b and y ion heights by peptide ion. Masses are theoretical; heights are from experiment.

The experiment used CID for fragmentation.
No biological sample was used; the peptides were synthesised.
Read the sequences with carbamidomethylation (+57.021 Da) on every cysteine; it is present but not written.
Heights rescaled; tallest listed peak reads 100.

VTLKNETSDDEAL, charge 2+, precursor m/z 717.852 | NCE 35
343.198 = 1 "b6++"; 442.302 = 4 "b4"; 447.209 = 3 "y4"; 552.264 = 12 "b10++"; 556.345 = 4 "b5"; 562.235 = 3 "y5"; 616.786 = 40 "b11++"; 617.794 = 12 "y11++"; 649.268 = 11 "y6"; 652.304 = 100 "b12++"
668.317 = 4 "y12++"; 685.388 = 19 "b6"; 750.315 = 8 "y7"; 786.436 = 18 "b7"; 873.468 = 8 "b8"; 879.358 = 1 "y8"; 988.495 = 8 "b9"; 993.401 = 6 "y9"; 1103.521 = 8 "b10"; 1121.496 = 4 "y10"
1232.564 = 15 "b11"; 1234.580 = 4 "y11"; 1303.601 = 3 "b12"

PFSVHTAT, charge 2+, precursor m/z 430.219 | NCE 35
191.103 = 4 "y2"; 215.108 = 3 "y4++"; 245.128 = 22 "b2"; 284.648 = 9 "b5++"; 292.150 = 5 "y3"; 332.160 = 4 "b3"; 335.171 = 40 "b6++"; 370.690 = 100 "b7++"; 381.693 = 3 "y7++"; 528.278 = 3 "y5"
568.288 = 19 "b5"; 615.310 = 46 "y6"; 669.336 = 3 "b6"; 740.373 = 10 "b7"; 762.378 = 12 "y7"

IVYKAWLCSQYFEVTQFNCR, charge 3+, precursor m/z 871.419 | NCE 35
335.150 = 11 "y2"; 376.223 = 3 "b3"; 413.187 = 6 "y6++"; 449.193 = 29 "y3"; 504.318 = 6 "b4"; 527.243 = 6 "y8++"; 575.355 = 6 "b5"; 596.261 = 100 "y4"; 600.777 = 6 "y9++"; 682.309 = 11 "y10++"
706.855 = 40 "b11++"; 724.320 = 66 "y5"; 746.338 = 6 "y11++"; 761.434 = 20 "b6"; 780.389 = 83 "b12++"; 789.854 = 20 "y12++"; 825.367 = 91 "y6"; 844.911 = 69 "b13++"; 874.519 = 6 "b7"; 894.445 = 29 "b14++"
924.436 = 29 "y7"; 926.411 = 17 "y14++"; 944.969 = 17 "b15++"; 1008.998 = 69 "b16++"; 1019.451 = 11 "y15++"; 1034.549 = 9 "b8"; 1053.478 = 23 "y8"; 1054.969 = 17 "y16++"; 1082.532 = 74 "b17++"; 1119.017 = 3 "y17++"
1121.581 = 6 "b9"; 1139.554 = 43 "b18++"; 1200.547 = 23 "y9"; 1219.569 = 11 "b19++"; 1249.640 = 11 "b10"; 1412.703 = 9 "b11"; 1787.883 = 6 "b14"

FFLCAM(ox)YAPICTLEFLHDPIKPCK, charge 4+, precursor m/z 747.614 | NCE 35
266.649 = 5 "y4++"; 295.144 = 6 "b2"; 371.718 = 2 "y6++"; 404.196 = 3 "y3"; 408.228 = 2 "b3"; 429.231 = 1 "y7++"; 497.761 = 1 "y8++"; 533.285 = 1 "y13+++"; 568.259 = 3 "b4"; 586.629 = 4 "y14+++"
627.837 = 3 "y10++"; 639.296 = 4 "b5"; 656.674 = 46 "y16+++"; 680.353 = 7 "y17+++"; 692.358 = 7 "y11++"; 734.708 = 4 "y18+++"; 783.720 = 4 "y19+++"; 786.331 = 12 "b6"; 799.424 = 11 "y13++"; 807.399 = 15 "y20+++"
857.455 = 6 "y7"; 860.742 = 22 "y21+++"; 862.086 = 19 "b21+++"; 879.439 = 17 "y14++"; 894.437 = 2 "b22+++"; 898.437 = 38 "y22+++"; 935.981 = 3 "y15++"; 947.460 = 2 "y23+++"; 949.395 = 13 "b7"; 984.508 = 100 "y16++"
994.514 = 1 "y8"; 1020.432 = 23 "b8"; 1101.558 = 9 "y18++"; 1123.510 = 1 "b18++"; 1175.076 = 1 "y19++"; 1210.594 = 5 "y20++"

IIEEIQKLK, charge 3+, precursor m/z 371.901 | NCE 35
227.175 = 14 "b2"; 258.679 = 1 "y4++"; 315.221 = 2 "y5++"; 379.742 = 1 "y6++"; 444.263 = 100 "y7++"; 485.261 = 1 "b4"; 500.806 = 39 "y8++"; 516.350 = 5 "y4"; 629.434 = 1 "y5"

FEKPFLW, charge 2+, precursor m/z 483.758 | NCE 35
205.097 = 44 "y1"; 277.118 = 24 "b2"; 318.181 = 9 "y2"; 381.713 = 5 "b6++"; 405.213 = 3 "b3"; 465.250 = 6 "y3"; 502.266 = 1 "b4"; 562.302 = 11 "y4"; 649.334 = 8 "b5"; 690.397 = 56 "y5"
762.419 = 100 "b6"; 819.440 = 5 "y6"

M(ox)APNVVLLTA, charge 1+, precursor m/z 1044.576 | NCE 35
529.244 = 5 "b5"; 628.312 = 15 "b6"; 741.396 = 23 "b7"; 826.503 = 19 "y8"; 854.480 = 100 "b8"; 955.528 = 60 "b9"